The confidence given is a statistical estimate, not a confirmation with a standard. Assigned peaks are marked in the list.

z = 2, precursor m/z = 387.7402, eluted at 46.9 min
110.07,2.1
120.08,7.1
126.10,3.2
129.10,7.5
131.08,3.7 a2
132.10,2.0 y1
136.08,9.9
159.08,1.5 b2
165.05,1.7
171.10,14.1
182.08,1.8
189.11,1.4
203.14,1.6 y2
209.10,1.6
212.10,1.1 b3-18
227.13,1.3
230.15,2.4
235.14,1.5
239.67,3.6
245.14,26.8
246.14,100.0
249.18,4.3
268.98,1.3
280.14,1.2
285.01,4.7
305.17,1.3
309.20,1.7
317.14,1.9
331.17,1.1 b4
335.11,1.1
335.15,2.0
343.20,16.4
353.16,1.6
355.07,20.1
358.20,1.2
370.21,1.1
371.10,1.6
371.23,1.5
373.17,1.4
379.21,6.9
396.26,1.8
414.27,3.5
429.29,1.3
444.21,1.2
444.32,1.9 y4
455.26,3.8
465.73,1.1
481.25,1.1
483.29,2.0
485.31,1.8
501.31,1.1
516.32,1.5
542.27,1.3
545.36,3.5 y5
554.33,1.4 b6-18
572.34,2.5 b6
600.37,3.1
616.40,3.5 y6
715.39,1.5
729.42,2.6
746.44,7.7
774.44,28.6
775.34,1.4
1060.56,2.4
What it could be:
1. ASATKIAL	fairly high
Mods: none
Error: +1.5 ppm
Intensity explained: 7%
Bonds covered: 5 of 7
Precursor neutral mass: 773.466 Da
Order not fixed by the main ion series: A1-S2, K5-I6

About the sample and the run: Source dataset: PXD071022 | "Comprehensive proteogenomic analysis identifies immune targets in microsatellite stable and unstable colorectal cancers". Origin (species): Homo sapiens. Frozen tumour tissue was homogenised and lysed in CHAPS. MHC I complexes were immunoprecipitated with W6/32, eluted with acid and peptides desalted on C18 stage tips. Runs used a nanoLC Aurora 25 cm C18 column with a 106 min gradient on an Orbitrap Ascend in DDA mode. Sample conditions: material: primary tumor tissue (colon); clinical group: colorectal adenocarcinoma; extract: HLA class I peptides (W6/32 immunoprecipitation). The peptides were not produced by a protease digestion step. The measurements were made on Orbitrap Ascend.